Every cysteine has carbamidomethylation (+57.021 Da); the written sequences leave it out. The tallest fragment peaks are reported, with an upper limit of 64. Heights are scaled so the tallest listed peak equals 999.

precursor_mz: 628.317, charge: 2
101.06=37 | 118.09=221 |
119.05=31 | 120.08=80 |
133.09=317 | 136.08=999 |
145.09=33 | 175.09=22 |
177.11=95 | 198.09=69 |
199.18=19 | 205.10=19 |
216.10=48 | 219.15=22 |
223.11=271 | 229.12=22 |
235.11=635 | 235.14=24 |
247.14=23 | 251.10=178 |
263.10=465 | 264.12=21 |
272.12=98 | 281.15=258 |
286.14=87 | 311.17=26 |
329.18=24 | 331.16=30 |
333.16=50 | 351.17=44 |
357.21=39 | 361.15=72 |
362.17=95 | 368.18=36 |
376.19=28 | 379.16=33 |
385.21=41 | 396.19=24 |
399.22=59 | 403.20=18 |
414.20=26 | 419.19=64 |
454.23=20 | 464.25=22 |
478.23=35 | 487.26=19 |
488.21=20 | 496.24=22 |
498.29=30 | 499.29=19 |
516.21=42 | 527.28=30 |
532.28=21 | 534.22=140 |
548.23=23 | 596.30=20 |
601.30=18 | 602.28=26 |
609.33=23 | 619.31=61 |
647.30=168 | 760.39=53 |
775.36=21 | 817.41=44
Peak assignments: y1 +V at 118.09; y2 +Y at 281.15; y3 +S at 368.18; y5 +GA at 496.24; y6 +I at 609.33; b2 +DF at 263.10; b3 +V at 362.17; b4 +G at 419.19; b5 +D at 534.22; b6 +I at 647.30; b7 +I at 760.39; b8 +G at 817.41; y5-H2O at 478.23; b5-H2O at 516.21; a2 at 235.11; prec-H2O++ at 619.31; int. GAS-H2O at 198.09; int. GAS at 216.10; int. FV-CO at 219.15; int. SY-CO at 223.11; int. DI at 229.12; int. FV at 247.14; int. SY at 251.10; int. VGD at 272.12; int. GDI at 286.14; int. IGAS at 329.18; int. GASY at 379.16; int. VGDI at 385.21; int. GDII at 399.22; imm. F at 120.08; imm. Y at 136.08
First choice: DFVGDIIGASYV
ID confidence: 99%
Could also be: -
PTMs: none
Calculated monoisotopic mass: 1254.6132 Da
Explained intensity: 78%
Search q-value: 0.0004
From protein: Endothelin-converting enzyme 1-like (LOC116294768, A0A6P8HST7)
Position in protein: 395-406
Measured neutral mass: 1254.619 Da
Order taken from the database: D1-F2

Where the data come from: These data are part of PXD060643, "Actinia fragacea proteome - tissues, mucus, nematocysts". The specimen is from Actinia fragacea. Sample details: extract: SDT buffer protein extract, trypsin digest. Proteolysis: trypsin. Fragmentation was carried out by HCD, with Q Exactive HF as the instrument.